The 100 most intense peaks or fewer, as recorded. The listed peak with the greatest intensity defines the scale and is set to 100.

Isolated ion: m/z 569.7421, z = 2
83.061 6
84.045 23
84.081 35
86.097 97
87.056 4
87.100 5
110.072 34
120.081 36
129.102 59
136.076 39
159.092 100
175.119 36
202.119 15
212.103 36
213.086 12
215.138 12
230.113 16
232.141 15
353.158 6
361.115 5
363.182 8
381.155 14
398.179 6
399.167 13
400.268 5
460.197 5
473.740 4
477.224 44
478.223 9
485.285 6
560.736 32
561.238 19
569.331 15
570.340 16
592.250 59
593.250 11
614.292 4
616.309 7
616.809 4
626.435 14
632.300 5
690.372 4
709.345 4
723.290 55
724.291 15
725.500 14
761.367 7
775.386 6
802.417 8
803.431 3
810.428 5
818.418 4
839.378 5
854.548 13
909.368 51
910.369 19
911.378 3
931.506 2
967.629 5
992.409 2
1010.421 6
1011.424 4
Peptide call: QTWMDNMGR (firm, 99%)
Elemental formula: C46H71N15O15S2; Mass error: +0.1 ppm; Intensity explained: 55%; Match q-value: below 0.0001; Organism: Mus musculus; Residues whose order the peaks leave open: none
Explained peaks: 84.045 Imm-Q-NH3 | 87.056 Imm-N | 159.092 Imm-W | 175.119 y1 | 202.119 a2 | 212.103 b2-H2O | 213.086 b2-NH3 | 230.113 b2 | 232.141 y2 | 361.115 internal MDN | 363.182 y3 | 398.179 b3-H2O | 399.167 b3-NH3 | 460.197 y4-NH3 | 477.224 y4 | 478.223 y4 13C | 560.736 precursor-H2O++ | 561.238 precursor-H2O++ 13C | 592.250 y5 | 593.250 y5 13C | 723.290 y6 | 724.291 y6 13C | 909.368 y7 | 910.369 y7 13C | 911.378 y7 13C2 | 992.409 y8-H2O | 1010.421 y8 | 1011.424 y8 13C

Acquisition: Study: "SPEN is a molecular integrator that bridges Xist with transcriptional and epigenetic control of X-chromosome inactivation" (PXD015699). The sample was prepared from Mus musculus. Recorded for this sample: material: nuclear extract; extract: GFP-trap immunoprecipitate. Peptides were generated by digestion with trypsin. Acquisition: HCD on Q Exactive HF-X.